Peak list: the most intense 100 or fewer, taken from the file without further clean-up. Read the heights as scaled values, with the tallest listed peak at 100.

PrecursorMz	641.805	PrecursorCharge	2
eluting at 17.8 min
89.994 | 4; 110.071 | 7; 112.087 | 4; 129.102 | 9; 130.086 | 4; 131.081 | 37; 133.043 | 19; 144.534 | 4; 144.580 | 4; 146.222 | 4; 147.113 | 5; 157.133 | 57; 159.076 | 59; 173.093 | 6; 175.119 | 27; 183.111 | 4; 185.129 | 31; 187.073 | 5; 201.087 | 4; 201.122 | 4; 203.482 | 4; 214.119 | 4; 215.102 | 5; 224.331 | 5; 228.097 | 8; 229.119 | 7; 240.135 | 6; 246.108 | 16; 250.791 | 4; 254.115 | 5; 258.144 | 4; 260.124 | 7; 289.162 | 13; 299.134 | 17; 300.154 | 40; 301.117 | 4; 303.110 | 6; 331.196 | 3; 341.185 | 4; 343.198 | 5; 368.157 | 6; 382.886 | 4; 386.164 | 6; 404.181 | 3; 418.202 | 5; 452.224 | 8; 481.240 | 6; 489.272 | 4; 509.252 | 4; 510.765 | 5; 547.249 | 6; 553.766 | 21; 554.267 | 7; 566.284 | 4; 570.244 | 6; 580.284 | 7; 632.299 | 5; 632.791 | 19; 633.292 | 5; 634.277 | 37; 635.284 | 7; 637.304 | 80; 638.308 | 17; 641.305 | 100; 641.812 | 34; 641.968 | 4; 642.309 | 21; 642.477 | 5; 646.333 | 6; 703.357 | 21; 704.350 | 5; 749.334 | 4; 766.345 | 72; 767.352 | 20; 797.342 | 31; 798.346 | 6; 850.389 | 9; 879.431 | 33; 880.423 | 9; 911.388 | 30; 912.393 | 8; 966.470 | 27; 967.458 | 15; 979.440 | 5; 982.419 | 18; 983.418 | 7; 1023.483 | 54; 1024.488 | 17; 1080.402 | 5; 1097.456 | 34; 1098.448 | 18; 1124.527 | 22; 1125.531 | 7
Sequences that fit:
1. SATGSLEGQNYR: high, 99%
Chemical formula: C52H83N17O21 | Explained intensity: 48% | Backbone bonds with an ion: 9 of 11 | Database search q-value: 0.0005 | Protein match: Cathepsin L (PSYICH_LOCUS10168, A0A9P0D0D5) | Protein positions: 148-159 | Taxon: Psylliodes chrysocephalus | Measured neutral mass: 1281.595 Da | Cleavage: one end was not made by the enzyme | Order not fixed by the main ion series: S1-A2, N10-Y11
Peaks accounted for:
175.119	y1 +R
452.224	y3 +NY
580.284	y4 +Q
637.304	y5 +G
766.345	y6 +E
879.431	y7 +L
966.470	y8 +S
1023.483	y9 +G
1124.527	y10 +T
159.076	b2 +SA
260.124	b3 +T
404.181	b5 +GS
553.766	y10-18^2
299.134	b4-18
386.164	b5-18
131.081	a2
632.791	precursor-18^2
173.093	internal AT
183.111	internal SL-18
187.073	internal EG
201.122	internal SL
228.097	internal TGS-18
240.135	internal GSL-18
246.108	internal TGS
258.144	internal GSL
300.154	internal LEG
112.087	imm R-17
554.267	y10-18^2 M+1
633.292	precursor-18^2 M+1
638.308	y5 M+1
767.352	y6 M+1
1024.488	y9 M+1
1125.531	y10 M+1

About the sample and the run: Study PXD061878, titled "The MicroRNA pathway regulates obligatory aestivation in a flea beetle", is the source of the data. Sample origin: Psylliodes chrysocephalus. Sample details: material: whole body, adult females (pool of 4). The digesting enzyme was trypsin. Fragmentation: HCD; instrument: Q Exactive.